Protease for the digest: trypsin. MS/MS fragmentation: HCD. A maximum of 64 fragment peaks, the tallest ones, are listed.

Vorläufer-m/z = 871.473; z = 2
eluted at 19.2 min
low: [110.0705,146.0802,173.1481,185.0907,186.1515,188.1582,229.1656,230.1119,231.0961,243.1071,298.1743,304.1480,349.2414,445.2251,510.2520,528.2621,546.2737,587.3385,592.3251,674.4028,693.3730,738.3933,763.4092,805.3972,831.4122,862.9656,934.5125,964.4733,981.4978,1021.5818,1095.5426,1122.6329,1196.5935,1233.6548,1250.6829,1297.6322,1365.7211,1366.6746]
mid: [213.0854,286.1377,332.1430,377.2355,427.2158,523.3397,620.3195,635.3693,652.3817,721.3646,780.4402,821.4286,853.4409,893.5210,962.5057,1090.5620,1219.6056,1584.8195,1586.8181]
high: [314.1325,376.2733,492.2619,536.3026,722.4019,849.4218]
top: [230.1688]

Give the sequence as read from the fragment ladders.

Neutral precursor mass: 1740.931 Da, from m/z 871.473 at charge 2+.

Stepping through the y ions from the C-terminus, beginning from water plus a proton (19.018):
y1 376.2733: +357.2555 = K(+229.16)
y2 523.3397: +147.0664 = F
y3 652.3817: +129.0420 = E
y4 780.4402: +128.0585 = Q
y5 893.5210: +113.0808 = L/I
y6 1021.5818: +128.0608 = Q
y7 1122.6329: +101.0511 = T
y8 1250.6829: +128.0500 = Q
y9 1365.7211: +115.0382 = D
From the final y ion to the whole peptide (MH+): 376.22 = F with the terminal +229.16

b ladder, read from the N-terminal end, beginning with a proton (1.007):
b1 377.2355: +376.2282 = F with the terminal +229.16
b2 492.2619: +115.0264 = D
b3 620.3195: +128.0576 = Q
b4 721.3646: +101.0451 = T
b5 849.4218: +128.0572 = Q
b6 962.5057: +113.0839 = L/I
b7 1090.5620: +128.0563 = Q
b8 1219.6056: +129.0436 = E
b9 1366.6746: +147.0690 = F
Difference between MH+ less water and the last b ion: 357.25 = K(+229.16)

The matching peptide is [+229.1629]-FDQTQIQEFK[+229.1629]; 1740.945 Da is its calculated mass. These steps cannot tell L from I.

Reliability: confident, 99%
Ions assigned: 376.27: y1; 523.34: y2; 652.38: y3; 780.44: y4; 893.52: y5; 1021.58: y6; 1122.63: y7; 1250.68: y8; 1365.72: y9; 377.24: b1; 492.26: b2; 620.32: b3; 721.36: b4; 849.42: b5; 962.51: b6; 1090.56: b7; 1219.61: b8; 1366.67: b9; 763.41: y4-NH3; 1233.65: y8-NH3; 831.41: b5-H2O; 349.24: a1; 592.33: a3; 693.37: a4; 821.43: a5; 934.51: a6; 862.97: prec-NH3++; 230.11: internal QT; 230.17: intact tag